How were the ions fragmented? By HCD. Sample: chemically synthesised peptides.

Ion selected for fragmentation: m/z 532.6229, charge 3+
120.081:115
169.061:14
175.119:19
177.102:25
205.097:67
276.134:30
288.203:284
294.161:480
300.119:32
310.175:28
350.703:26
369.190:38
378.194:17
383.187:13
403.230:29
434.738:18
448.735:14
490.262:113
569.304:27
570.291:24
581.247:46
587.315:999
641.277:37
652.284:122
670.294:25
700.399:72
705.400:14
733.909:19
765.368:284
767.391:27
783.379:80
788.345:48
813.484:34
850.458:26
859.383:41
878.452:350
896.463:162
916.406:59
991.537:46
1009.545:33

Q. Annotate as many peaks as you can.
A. 175.119 y1 +R | 288.203 y2 +L | 403.230 y3 +D | 490.262 y4 +S | 587.315 y5 +P | 294.161 y5++ | 700.399 y6 +L | 350.703 y6++ | 813.484 y7 +L | 705.400 y13++ | 733.909 y14++ +G | 670.294 b7 | 783.379 b8 +L | 896.463 b9 +L | 448.735 b9++ | 1009.545 b10 +L | 569.304 y5-H2O | 570.291 y5-NH3 | 169.061 b2-H2O | 581.247 b6-H2O | 652.284 b7-H2O | 765.368 b8-H2O | 383.187 b8-H2O++ | 878.452 b9-H2O | 991.537 b10-H2O | 177.102 int(GF-CO) | 205.097 int(GF) | 276.134 int(GFA) | 300.119 int(PSD) | 120.081 imm(F)

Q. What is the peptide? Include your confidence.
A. EGGFAHALLLPSDLR
Estimated confidence: confident

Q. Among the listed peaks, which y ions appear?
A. y1, y2, y3, y4, y5, y6, y7, y13 and y14.